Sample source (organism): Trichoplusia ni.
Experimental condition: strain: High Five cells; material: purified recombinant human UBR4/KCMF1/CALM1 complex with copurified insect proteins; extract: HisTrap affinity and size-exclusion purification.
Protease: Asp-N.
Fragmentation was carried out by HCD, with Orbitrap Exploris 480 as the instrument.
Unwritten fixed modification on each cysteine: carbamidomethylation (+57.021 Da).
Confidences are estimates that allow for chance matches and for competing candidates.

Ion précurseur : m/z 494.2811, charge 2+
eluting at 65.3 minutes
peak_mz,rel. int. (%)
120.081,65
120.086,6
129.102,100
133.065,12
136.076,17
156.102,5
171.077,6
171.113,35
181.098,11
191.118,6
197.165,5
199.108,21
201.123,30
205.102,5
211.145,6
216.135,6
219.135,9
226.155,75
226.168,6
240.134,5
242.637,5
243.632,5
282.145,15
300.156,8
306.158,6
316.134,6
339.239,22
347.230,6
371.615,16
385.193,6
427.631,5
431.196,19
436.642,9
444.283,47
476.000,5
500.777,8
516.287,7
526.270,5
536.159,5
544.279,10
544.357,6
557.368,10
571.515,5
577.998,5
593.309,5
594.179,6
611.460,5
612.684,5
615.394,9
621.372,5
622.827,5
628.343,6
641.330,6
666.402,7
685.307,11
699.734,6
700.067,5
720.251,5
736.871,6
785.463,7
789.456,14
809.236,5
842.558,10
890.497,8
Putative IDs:
1. PTTMLPKLS - very high, 99%
Modified residues: none
Chemical formula: C44H78N10O13S
Mass error: +0.6 ppm
Cleavages seen: 7 of 8
Protein: Enhancer of mRNA-decapping protein 4 isoform X1 (LOC113501101, A0A7E5WB31)
Protein positions: 3-11
Organism: Trichoplusia ni
Observed mass: 986.548 Da
Specificity: one end was not made by the enzyme
Order not shown by the fragments: L8-S9
Assignments:
444.283,y4
171.113,a2
201.123,y2-H2O
339.239,int(LPK)
199.108,b2
431.196,b4
282.145,b3-H2O
789.456,y7
181.098,b2-H2O
557.368,y5
544.279,b5
219.135,y2
300.156,b3
890.497,y8
516.287,a5
641.330,b6
347.230,y3
526.270,b5-H2O